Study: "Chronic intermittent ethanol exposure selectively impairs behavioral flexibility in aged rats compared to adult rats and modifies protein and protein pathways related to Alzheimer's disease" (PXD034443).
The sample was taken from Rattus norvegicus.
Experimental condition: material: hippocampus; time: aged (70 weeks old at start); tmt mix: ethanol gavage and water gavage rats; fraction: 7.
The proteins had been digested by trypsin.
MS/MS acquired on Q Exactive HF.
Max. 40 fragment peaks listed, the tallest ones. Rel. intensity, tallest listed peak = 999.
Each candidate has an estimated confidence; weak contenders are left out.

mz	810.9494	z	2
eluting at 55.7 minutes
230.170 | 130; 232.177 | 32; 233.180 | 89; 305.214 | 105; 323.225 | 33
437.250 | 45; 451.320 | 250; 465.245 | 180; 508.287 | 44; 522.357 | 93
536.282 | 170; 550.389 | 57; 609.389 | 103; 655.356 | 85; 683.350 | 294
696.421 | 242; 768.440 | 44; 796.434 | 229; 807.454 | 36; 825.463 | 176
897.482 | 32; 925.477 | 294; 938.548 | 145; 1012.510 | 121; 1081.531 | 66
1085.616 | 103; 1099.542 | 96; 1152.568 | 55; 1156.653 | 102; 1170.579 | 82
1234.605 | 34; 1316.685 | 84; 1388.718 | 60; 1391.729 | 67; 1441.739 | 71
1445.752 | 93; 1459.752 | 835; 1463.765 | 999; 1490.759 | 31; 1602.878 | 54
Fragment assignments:
451.320  y1 +K(tmtpro)
522.357  y2 +A
609.389  y3 +S
696.421  y4 +S
825.463  y5 +E
938.548  y6 +L
1085.616  y7 +F
1156.653  y8 +A
465.245  b1 +(tmtpro)-C(cam)
536.282  b2 +A
683.350  b3 +F
796.434  b4 +L
925.477  b5 +E
1012.510  b6 +S
1099.542  b7 +S
1170.579  b8 +A
807.454  y5-H2O
1081.531  b7-H2O
1152.568  b8-H2O
437.250  a1
508.287  a2
655.356  a3
768.440  a4
897.482  a5
305.214  intact tag
Candidate: (tmtpro)-C(cam)AFLESSAK(tmtpro) (0.99)
Mods: a TMTpro tag on the N-terminus, carbamidomethylation on C1 and a TMTpro tag on K9 | Elemental formula: C59[13C]14H119N13[15N]4O21S | Theoretical neutral mass: 1619.8838 Da | Mass error: +0.3 ppm | Observed mass: 1619.884 Da | Cleavage: one end was not made by the enzyme | Order not shown by the fragments: none